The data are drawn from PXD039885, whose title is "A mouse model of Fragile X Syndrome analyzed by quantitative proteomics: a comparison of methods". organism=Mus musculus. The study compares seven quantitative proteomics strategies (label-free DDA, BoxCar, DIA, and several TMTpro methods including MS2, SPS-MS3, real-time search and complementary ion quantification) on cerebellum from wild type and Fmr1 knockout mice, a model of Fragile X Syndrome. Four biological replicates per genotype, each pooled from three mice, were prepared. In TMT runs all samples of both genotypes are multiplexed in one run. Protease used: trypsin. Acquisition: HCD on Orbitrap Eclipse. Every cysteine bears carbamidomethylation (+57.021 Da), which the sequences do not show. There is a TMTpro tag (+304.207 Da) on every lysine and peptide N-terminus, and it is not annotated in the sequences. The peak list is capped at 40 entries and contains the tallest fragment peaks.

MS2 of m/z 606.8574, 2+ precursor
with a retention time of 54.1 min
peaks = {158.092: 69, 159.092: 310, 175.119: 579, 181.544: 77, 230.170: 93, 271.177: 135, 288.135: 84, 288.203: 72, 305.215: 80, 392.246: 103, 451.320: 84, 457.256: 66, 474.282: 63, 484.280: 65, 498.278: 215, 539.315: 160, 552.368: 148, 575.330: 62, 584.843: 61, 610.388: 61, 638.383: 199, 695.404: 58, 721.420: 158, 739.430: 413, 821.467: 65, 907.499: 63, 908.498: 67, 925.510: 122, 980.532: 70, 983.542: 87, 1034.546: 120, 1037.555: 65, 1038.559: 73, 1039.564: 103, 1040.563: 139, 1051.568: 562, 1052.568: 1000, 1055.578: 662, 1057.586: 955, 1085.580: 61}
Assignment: SFVTWLR
How sure: almost certain
Molecular formula: C52[13C]7H90N12[15N]2O13; Calculated mass: 1211.6987 Da; Error: +1.2 ppm; Cleavages seen: 6 of 6; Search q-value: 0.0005; From protein: SEC24 homolog B, COPII coat complex component (Sec24b, Q80ZX0); Position in protein: 1195-1201
Ions assigned: {"175.12": "y1", "739.43": "b4", "159.09": "W immonium", "638.38": "b3", "539.32": "b2", "721.42": "b4-H2O", "271.18": "y2-NH3", "925.51": "b5", "392.25": "b1", "305.22": "tag ion", "288.20": "y2", "158.09": "y1-NH3", "908.50": "b5-H2O isotope", "457.26": "y3-NH3", "821.47": "y6", "474.28": "y3", "907.50": "b5-H2O", "575.33": "y4", "610.39": "a3"}